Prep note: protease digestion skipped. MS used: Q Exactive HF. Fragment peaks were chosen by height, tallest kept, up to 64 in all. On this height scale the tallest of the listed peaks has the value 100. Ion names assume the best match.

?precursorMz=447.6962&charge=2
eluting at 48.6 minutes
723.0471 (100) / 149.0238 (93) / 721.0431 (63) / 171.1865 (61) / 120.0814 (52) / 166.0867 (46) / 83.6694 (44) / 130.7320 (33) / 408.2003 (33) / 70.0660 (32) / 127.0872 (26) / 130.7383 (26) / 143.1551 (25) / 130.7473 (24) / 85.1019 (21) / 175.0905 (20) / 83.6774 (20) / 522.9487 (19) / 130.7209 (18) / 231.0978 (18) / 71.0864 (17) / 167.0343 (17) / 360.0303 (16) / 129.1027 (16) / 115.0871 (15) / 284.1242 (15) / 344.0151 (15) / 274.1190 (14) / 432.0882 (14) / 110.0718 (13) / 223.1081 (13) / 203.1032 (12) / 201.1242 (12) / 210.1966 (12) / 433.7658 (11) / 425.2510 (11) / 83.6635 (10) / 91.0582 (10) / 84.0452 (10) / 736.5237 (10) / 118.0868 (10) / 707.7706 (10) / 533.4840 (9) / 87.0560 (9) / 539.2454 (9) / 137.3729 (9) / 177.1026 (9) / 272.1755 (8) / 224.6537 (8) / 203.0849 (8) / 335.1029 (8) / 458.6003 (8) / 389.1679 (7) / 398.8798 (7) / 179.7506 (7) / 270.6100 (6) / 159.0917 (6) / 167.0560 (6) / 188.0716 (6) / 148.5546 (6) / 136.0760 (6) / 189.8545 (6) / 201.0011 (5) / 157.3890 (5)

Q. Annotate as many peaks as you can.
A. {"166.0867": "y1", "223.1081": "y2", "231.0978": "b2", "389.1679": "b4", "539.2454": "b6-H2O", "203.1032": "a2", "70.0660": "imm P", "84.0452": "imm E-H2O", "120.0814": "imm F"}

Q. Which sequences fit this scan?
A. {"TEGTPADGF": 0.98}